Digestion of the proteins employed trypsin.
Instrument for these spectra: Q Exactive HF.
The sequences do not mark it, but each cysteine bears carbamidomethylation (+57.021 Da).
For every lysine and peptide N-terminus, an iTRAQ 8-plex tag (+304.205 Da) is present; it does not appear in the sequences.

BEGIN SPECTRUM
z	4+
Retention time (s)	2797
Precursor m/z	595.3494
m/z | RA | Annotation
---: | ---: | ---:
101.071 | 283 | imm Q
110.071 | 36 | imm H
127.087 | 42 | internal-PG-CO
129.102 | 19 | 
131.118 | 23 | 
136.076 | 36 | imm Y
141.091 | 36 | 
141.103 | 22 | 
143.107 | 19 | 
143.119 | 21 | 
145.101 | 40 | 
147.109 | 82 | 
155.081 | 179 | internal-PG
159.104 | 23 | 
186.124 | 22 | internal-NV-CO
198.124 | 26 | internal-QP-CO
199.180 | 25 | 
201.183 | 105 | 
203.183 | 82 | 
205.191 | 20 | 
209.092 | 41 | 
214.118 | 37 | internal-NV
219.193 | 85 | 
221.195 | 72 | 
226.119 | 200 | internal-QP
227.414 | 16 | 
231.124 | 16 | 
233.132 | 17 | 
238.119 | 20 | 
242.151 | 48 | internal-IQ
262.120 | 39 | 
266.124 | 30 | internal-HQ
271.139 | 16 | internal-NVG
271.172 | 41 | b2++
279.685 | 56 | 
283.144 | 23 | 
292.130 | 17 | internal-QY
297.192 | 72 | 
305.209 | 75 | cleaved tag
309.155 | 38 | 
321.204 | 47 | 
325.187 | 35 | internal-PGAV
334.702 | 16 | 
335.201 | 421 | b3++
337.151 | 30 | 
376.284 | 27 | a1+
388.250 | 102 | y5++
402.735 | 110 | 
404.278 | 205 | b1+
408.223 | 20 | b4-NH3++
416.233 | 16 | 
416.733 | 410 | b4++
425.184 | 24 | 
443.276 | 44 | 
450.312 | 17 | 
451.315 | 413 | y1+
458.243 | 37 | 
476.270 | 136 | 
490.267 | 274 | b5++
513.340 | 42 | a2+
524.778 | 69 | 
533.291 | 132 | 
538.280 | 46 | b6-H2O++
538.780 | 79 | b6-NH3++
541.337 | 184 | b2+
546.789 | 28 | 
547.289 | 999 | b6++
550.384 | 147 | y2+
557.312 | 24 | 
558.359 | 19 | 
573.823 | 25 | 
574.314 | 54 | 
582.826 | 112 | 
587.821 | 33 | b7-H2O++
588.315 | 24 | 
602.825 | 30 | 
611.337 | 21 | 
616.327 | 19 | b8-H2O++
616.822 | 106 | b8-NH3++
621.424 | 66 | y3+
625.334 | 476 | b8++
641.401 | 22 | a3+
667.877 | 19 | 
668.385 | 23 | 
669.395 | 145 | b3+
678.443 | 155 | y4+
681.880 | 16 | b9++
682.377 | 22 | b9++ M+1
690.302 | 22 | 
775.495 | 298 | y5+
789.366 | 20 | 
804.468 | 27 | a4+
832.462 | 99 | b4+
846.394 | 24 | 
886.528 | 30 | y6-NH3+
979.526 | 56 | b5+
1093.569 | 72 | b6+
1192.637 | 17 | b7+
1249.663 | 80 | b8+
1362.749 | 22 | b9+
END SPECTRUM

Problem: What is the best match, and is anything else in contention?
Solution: VHQYFNVGLIQPGAVK [almost certain, 99%]

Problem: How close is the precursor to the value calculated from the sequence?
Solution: Against the calculated m/z of 595.3506, the error is -2.0 ppm.

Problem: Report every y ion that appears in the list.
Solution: y1, y2, y3, y4 and y5.

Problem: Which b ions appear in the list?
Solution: b1, b2, b3, b4, b5, b6, b7, b8 and b9.

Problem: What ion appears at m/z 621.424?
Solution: You are looking at y3+ at m/z 621.424, which corresponds to the last 3 residues (AVK), charge 1+.